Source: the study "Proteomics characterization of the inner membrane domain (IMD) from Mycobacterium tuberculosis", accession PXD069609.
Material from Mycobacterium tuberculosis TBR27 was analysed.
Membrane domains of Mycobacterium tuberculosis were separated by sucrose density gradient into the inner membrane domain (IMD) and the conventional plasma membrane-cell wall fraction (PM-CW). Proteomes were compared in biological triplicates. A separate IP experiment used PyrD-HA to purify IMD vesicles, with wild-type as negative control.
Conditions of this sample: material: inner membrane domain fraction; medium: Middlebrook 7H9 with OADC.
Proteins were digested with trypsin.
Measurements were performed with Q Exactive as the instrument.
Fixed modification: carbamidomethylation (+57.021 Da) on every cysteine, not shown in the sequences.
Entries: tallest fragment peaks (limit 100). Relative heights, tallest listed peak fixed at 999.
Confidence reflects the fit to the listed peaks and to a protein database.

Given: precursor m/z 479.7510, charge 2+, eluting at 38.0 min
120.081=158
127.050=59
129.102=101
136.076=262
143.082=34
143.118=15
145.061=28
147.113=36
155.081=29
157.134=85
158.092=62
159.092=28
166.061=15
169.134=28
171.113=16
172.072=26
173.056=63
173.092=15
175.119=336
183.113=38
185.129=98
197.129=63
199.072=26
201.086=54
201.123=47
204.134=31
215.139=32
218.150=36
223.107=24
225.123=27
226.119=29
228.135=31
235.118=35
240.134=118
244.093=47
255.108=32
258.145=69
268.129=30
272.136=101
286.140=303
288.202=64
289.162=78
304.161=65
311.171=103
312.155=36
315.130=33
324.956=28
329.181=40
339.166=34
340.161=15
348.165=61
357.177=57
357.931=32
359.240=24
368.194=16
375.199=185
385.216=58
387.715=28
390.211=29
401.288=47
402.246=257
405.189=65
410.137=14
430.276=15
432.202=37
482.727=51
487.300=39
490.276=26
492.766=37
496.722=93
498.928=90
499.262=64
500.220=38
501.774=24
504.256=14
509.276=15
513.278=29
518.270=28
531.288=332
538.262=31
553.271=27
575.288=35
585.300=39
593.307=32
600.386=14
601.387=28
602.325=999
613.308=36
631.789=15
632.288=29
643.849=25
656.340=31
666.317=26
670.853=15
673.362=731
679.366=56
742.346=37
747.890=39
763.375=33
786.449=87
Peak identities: [(175.119, "y1 +R"), (289.162, "y2 +N"), (402.246, "y3 +L"), (531.288, "y4 +E"), (602.325, "y5 +A"), (673.362, "y6 +A"), (786.449, "y7 +L"), (173.056, "b2 +GD"), (286.140, "b3 +L"), (357.177, "b4 +A"), (158.092, "y1-NH3"), (272.136, "y2-NH3"), (385.216, "y3-NH3"), (513.278, "y4-H2O"), (585.300, "y5-NH3"), (656.340, "y6-NH3"), (268.129, "b3-H2O"), (339.166, "b4-H2O"), (145.061, "a2"), (258.145, "a3"), (329.181, "a4"), (143.082, "internal AA"), (157.134, "internal LA-CO"), (173.092, "internal AE-CO"), (185.129, "internal LA"), (201.086, "internal AE"), (228.135, "internal LN")]
Rank 1: GDLAAELNR
Conf.: near certain
Could also be: none
Calculated monoisotopic mass: 957.4880 Da
Bonds covered: 7 of 8
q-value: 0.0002
From protein: Protein Rv3254 (Rv3254, O05897)
Protein positions: 363-371
Protein's organism: Mycobacterium tuberculosis
Residues whose order the peaks leave open: G1-D2